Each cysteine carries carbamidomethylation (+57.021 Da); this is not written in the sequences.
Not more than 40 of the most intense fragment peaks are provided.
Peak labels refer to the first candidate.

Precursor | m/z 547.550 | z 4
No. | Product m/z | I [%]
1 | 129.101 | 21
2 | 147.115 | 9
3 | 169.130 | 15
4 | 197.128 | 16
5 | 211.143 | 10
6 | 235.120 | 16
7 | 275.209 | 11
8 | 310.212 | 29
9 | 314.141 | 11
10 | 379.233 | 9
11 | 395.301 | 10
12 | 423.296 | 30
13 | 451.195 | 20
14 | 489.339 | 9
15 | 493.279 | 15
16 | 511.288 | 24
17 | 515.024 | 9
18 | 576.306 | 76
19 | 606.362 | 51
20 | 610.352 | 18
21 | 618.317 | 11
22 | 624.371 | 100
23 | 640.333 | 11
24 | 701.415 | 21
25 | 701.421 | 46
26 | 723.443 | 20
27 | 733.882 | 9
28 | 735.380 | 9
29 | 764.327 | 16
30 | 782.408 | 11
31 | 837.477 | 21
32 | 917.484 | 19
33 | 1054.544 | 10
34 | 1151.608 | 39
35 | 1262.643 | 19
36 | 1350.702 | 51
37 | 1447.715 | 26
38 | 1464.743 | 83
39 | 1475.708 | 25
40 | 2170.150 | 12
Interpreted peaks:
- y1+ +K, 147.115
- y2+ +K, 275.209
- y4+ +TI, 489.339
- y6+ +PD, 701.421
- y8+ +TD, 917.484
- y9+ +H, 1054.544
- y10+ +P, 1151.608
- y10++, 576.306
- y11++ +Q, 640.333
- y12+ +A, 1350.702
- y13+ +N, 1464.743
- y14++ +V, 782.408
- b2+ +IP, 211.143
- b3+ +V, 310.212
- b4+ +I, 423.296
- b6+ +SN, 624.371
- b7+ +V, 723.443
- b8+ +N, 837.477
- y1-H2O+, 129.101
- y11-NH3+, 1262.643
- y13-NH3+, 1447.715
- b6-H2O+, 606.362
- b14-NH3++, 735.380
- a4+, 395.301
- int. PV, 197.128
- int. PH, 235.120
- int. PHTD, 451.195
- int. PVISN, 511.288
- int. PVISNV, 610.352
Peptide: IPVISNVNAQPHTDPDTIKK [fairly high]
Modifications: none
Explained intensity: 84%
Species: Cicer arietinum
Measured neutral mass: 2186.171 Da

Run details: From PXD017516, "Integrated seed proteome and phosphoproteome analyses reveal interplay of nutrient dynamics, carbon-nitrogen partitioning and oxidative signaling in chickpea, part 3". Organism: Cicer arietinum. Protein cleavage by trypsin. Source instrument: TripleTOF 6600.